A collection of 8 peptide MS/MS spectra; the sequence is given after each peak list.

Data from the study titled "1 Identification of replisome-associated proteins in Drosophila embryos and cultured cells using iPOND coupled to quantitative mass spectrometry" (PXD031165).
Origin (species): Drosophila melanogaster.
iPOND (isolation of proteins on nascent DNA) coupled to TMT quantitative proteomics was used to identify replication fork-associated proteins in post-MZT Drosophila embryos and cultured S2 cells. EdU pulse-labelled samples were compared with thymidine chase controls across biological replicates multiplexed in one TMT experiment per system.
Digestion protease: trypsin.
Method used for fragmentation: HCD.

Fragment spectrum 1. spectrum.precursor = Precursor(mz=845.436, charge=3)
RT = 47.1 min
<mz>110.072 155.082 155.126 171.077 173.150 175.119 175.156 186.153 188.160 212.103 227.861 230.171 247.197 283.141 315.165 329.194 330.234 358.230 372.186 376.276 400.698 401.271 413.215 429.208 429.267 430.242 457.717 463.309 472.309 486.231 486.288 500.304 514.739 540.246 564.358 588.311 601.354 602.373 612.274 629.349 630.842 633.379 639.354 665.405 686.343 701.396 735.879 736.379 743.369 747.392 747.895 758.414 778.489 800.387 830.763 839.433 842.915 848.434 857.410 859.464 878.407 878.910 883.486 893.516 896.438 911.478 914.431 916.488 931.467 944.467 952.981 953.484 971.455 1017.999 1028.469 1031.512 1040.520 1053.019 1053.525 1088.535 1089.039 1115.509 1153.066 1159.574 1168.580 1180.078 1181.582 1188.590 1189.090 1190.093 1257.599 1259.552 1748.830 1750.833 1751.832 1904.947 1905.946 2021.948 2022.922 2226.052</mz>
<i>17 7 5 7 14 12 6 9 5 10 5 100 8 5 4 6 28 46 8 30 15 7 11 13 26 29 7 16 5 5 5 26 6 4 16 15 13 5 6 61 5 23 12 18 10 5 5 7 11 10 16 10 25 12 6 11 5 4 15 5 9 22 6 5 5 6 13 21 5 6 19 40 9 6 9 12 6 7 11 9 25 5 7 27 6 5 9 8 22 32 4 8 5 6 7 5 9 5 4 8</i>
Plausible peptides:
1. (+229.16)-QAAEPNAESENRNDLTTSK(+229.16) with an M+1 precursor - almost certain, 99%
Identified fragments: y1 at 376.276, y2 at 463.309, y3 at 564.358, y4 at 665.405, y5 at 778.489, y6 at 893.516, y9++ at 639.354, y11++ at 747.392, y15 at 1904.947, y15++ at 952.981, y17++ at 1053.019, y18++ at 1088.535, b1 at 358.230, b2 at 429.267, b3 at 500.304, b4 at 629.349, b7 at 911.478, b8 at 1040.520, b14++ at 878.407, y9-NH3++ at 630.842, y15-NH3++ at 944.467, a1 at 330.234, a2 at 401.271, a3 at 472.309, a4 at 601.354, a7 at 883.486, precursor-NH3+++ at 839.433, internal PNA at 283.141, intact tag at 230.171, y11++ M+1 at 747.895, b14++ M+1 at 878.910, y15++ M+1 at 953.484, y17++ M+1 at 1053.525, y18++ M+1 at 1089.039, y15 M+1 at 1905.946

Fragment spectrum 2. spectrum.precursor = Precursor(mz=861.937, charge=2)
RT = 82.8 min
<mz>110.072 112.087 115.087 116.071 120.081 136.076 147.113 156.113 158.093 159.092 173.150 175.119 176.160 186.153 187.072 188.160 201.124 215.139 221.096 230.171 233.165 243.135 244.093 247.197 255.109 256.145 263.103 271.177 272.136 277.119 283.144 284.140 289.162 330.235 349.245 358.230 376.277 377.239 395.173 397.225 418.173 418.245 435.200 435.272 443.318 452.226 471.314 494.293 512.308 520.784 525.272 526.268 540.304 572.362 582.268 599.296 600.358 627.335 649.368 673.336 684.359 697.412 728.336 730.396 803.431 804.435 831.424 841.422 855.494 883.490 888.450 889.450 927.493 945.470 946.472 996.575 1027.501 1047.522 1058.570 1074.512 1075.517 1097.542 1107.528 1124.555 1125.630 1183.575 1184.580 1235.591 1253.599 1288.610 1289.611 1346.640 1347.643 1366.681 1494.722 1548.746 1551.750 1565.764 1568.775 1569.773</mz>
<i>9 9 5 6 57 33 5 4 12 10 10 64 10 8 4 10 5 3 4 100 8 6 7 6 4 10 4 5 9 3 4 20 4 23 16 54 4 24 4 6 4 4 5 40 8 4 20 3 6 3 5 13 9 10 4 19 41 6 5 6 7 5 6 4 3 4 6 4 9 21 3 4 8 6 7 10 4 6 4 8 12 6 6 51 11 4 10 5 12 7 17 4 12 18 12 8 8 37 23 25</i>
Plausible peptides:
1. (+229.16)-FYSGFGGQ(+0.98)VDFIR - almost certain, 99%
Identified fragments: y1 at 175.119, y3 at 435.272, y5 at 649.368, y11 at 1183.575, y12 at 1346.640, b1 at 377.239, b2 at 540.304, b3 at 627.335, b4 at 684.359, b5 at 831.424, b6 at 888.450, b7 at 945.470, b8 at 1074.512, b10 at 1288.610, y1-NH3 at 158.093, y2-NH3 at 271.177, y3-NH3 at 418.245, a1 at 349.245, a2 at 512.308, a5 at 803.431, internal GGQ(+0.98) at 244.093, immonium R-NH3 at 112.087, immonium F at 120.081, immonium Y at 136.076, intact tag at 230.171, b6 M+1 at 889.450, b7 M+1 at 946.472

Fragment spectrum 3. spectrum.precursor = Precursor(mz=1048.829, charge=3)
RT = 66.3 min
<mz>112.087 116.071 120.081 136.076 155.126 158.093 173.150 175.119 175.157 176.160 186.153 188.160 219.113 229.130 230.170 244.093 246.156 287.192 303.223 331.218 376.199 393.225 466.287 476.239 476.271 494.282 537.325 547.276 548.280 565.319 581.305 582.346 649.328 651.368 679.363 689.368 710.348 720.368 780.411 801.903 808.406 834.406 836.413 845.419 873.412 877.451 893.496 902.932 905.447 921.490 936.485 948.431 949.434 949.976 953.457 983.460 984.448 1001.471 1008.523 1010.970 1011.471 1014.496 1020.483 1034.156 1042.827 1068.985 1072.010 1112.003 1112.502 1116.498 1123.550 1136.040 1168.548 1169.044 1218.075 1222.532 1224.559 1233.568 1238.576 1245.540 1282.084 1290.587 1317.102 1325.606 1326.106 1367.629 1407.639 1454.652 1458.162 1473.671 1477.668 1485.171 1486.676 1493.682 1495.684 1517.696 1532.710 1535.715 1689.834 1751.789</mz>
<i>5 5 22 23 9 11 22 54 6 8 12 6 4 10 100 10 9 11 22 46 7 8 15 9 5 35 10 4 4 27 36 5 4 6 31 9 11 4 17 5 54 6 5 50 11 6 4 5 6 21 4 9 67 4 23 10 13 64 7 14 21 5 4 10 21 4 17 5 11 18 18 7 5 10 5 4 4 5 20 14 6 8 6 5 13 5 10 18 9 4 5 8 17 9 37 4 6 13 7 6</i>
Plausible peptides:
1. (+229.16)-TYANELSDDTDSK(+229.16)EDQYESTFAR with an M+1 precursor - almost certain, 99%
Identified fragments: y1 at 175.119, y2 at 246.156, y3 at 393.225, y5 at 581.305, y6 at 710.348, y7 at 873.412, y8 at 1001.471, y9 at 1116.498, y10 at 1245.540, y11++ at 801.903, y12 at 1689.834, y12++ at 845.419, y13++ at 902.932, y14++ at 953.457, y15++ at 1010.970, y17++ at 1112.003, y18++ at 1168.548, b1 at 331.218, b2 at 494.282, b3 at 565.319, b4 at 679.363, b5 at 808.406, b6 at 921.490, b7 at 1008.523, b8 at 1123.550, b9 at 1238.576, b11 at 1454.652, b13++ at 949.976, b14++ at 1014.496, b15++ at 1072.010, b16++ at 1136.040, b18++ at 1282.084, b19++ at 1325.606, y1-NH3 at 158.093, y2-NH3 at 229.130, y3-NH3 at 376.199, y8-H2O at 983.460, y8-NH3 at 984.448, y12-H2O++ at 836.413, y19-NH3++ at 1224.559, b2-H2O at 476.271, b19-NH3++ at 1317.102, b20-NH3++ at 1367.629, a1 at 303.223, a2 at 466.287, a3 at 537.325, a4 at 651.368, a5 at 780.411, a6 at 893.496, precursor-NH3+++ at 1042.827, internal FA at 219.113, internal NE at 244.093, internal DSK(+229.16)E at 689.368, immonium R-NH3 at 112.087, immonium F at 120.081, immonium Y at 136.076, intact tag at 230.170, y15++ M+1 at 1011.471, y17++ M+1 at 1112.502, y18++ M+1 at 1169.044, b19++ M+1 at 1326.106

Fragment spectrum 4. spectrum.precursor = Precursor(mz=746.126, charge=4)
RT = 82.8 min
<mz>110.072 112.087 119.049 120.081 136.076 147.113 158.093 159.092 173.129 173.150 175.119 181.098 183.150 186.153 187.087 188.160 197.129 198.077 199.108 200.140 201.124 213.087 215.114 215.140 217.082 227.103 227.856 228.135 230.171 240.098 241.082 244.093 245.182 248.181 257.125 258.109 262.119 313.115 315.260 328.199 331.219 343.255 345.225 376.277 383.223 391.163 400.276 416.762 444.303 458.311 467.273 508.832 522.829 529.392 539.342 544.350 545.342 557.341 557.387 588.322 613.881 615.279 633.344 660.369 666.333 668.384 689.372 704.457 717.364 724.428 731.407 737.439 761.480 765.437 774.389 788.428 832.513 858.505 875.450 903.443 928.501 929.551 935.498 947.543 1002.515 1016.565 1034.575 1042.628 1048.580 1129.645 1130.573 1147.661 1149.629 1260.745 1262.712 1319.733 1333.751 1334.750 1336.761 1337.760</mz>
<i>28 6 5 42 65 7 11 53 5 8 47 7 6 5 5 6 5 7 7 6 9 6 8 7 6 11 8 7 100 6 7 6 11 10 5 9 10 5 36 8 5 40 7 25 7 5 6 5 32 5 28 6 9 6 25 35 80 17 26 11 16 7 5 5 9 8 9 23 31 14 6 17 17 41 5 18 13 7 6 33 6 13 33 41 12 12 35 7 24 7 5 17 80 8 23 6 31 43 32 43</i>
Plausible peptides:
1. (+229.16)-TQEEWVQEFNLYQQYPEYK(+229.16) with an M+1 precursor - almost certain, 98%
Identified fragments: y1 at 376.277, y2 at 539.342, y3 at 668.384, y4 at 765.437, y4++ at 383.223, y5 at 928.501, b1 at 331.219, b3 at 588.322, b4 at 717.364, b5 at 903.443, b6 at 1002.515, b7 at 1130.573, a4 at 689.372, a5 at 875.450, internal EFN at 391.163, immonium F at 120.081, immonium Y at 136.076, immonium W at 159.092, intact tag at 230.171

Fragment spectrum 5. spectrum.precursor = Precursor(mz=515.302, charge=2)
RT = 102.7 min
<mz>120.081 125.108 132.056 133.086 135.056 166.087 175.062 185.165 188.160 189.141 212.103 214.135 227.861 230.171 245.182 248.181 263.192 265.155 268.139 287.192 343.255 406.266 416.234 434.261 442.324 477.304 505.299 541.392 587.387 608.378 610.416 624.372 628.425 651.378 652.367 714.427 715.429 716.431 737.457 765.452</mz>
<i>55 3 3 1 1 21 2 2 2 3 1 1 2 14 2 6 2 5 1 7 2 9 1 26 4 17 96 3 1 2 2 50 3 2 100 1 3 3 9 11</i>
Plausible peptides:
1. (+229.16)-GFAFIVF - almost certain, 98%
Identified fragments: y1 at 166.087, y2 at 265.155, b1 at 287.192, b2 at 434.261, b3 at 505.299, b4 at 652.367, b5 at 765.452, a2 at 406.266, a3 at 477.304, a4 at 624.372, a5 at 737.457, immonium F at 120.081, intact tag at 230.171

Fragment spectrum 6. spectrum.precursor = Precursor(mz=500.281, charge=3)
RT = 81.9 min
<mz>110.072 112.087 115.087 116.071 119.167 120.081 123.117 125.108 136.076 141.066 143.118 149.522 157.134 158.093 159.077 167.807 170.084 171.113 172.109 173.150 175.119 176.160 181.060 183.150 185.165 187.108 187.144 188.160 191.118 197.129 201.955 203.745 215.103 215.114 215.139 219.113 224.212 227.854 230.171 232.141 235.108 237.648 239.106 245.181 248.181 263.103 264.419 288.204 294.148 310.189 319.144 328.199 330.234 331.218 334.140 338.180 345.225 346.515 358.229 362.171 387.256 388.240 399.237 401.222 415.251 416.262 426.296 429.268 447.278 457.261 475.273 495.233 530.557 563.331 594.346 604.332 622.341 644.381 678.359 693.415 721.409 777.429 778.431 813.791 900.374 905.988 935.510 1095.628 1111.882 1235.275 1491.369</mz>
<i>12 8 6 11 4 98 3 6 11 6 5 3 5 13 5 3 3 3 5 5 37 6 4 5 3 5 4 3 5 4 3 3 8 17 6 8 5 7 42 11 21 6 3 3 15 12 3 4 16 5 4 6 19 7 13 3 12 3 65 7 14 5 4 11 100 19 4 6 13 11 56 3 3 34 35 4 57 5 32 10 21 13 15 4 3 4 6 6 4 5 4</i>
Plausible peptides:
1. (+229.16)-TGSFVVDFALGR with an M+1 precursor - almost certain, 99%
Identified fragments: y1 at 175.119, y2 at 232.141, y3 at 345.225, y4 at 416.262, y5 at 563.331, y6 at 678.359, y7 at 777.429, b1 at 331.218, b2 at 388.240, b3 at 475.273, b4 at 622.341, b5 at 721.409, b7 at 935.510, y1-NH3 at 158.093, y2-NH3 at 215.114, y3-NH3 at 328.199, y4-NH3 at 399.237, b3-H2O at 457.261, b4-H2O at 604.332, a3 at 447.278, a4 at 594.346, a5 at 693.415, internal LG-CO at 143.118, internal LG at 171.113, internal VD-CO at 187.108, internal FA-CO at 191.118, internal VD at 215.103, internal FA at 219.113, internal SF at 235.108, internal DF at 263.103, internal DFA at 334.140, internal VDF at 362.171, immonium R-NH3 at 112.087, immonium F at 120.081, intact tag at 230.171, y7 M+1 at 778.431

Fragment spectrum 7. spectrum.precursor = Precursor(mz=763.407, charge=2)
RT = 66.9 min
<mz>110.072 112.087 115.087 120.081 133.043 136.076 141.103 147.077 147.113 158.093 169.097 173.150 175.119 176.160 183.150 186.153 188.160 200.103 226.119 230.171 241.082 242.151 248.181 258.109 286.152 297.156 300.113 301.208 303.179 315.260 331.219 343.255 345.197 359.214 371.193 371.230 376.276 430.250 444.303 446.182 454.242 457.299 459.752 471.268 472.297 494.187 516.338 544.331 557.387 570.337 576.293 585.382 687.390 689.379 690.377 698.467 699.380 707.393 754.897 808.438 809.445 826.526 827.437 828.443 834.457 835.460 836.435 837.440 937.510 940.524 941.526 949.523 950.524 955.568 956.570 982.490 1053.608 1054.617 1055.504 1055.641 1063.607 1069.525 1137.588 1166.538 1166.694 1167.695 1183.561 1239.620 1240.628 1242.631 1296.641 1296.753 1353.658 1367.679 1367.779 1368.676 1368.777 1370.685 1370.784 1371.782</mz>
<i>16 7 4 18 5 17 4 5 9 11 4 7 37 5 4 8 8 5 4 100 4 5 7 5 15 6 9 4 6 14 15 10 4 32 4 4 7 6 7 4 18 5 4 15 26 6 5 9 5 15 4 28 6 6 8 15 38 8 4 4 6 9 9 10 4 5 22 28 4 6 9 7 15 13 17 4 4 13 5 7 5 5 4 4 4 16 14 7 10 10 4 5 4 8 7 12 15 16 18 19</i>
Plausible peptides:
1. (+229.16)-INSYEILC(+57.02)RQ with an M+1 precursor - highly likely, 90%
Identified fragments: y1 at 147.077, y2 at 303.179, y4 at 576.293, y5 at 689.379, b1 at 343.255, b2 at 457.299, b3 at 544.331, b4 at 707.393, b5 at 836.435, b6 at 949.523, y2-NH3 at 286.152, y3-NH3 at 446.182, a1 at 315.260, a3 at 516.338, a5 at 808.438, immonium R-NH3 at 112.087, immonium C(cam) at 133.043, immonium Y at 136.076, intact tag at 230.171, y5 M+1 at 690.377, a5 M+1 at 809.445, b5 M+1 at 837.440, b6 M+1 at 950.524

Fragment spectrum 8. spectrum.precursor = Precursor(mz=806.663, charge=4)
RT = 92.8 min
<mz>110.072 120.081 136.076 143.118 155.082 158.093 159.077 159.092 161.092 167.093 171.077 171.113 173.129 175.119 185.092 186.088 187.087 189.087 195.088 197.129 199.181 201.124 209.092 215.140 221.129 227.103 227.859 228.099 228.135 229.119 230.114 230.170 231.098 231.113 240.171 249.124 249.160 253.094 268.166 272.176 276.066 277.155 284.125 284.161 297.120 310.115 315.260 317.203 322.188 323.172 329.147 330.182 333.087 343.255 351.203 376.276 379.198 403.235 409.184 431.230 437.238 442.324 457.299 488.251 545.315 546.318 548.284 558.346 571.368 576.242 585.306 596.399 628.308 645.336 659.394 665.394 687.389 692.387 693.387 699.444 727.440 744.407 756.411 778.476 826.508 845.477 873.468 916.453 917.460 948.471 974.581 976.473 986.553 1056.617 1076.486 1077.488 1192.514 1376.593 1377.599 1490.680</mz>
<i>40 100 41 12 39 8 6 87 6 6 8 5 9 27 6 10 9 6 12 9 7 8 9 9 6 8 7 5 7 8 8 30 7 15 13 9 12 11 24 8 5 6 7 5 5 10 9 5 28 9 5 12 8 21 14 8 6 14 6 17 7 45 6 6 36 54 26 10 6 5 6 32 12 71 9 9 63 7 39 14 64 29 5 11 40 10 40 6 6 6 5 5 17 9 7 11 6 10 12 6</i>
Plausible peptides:
1. (+229.16)-IVPGMVFTVEPGIYIGQDC(+57.02)GDVPPEFR with an M+2 precursor - almost certain, 99%
Identified fragments: y1 at 175.119, y2 at 322.188, y4 at 548.284, y5 at 645.336, y5++ at 323.172, y6 at 744.407, y8 at 916.453, y9 at 1076.486, y12 at 1376.593, b1 at 343.255, b2 at 442.324, b4 at 596.399, b5 at 727.440, b6 at 826.508, y1-NH3 at 158.093, y5-NH3 at 628.308, b8-H2O at 1056.617, a1 at 315.260, a5 at 699.444, internal PGI at 268.166, internal EPG at 284.125, internal DC(+57.02)G at 333.087, internal PGIY at 431.230, immonium F at 120.081, immonium Y at 136.076, intact tag at 230.170, y8 M+1 at 917.460, y9 M+1 at 1077.488, y12 M+1 at 1377.599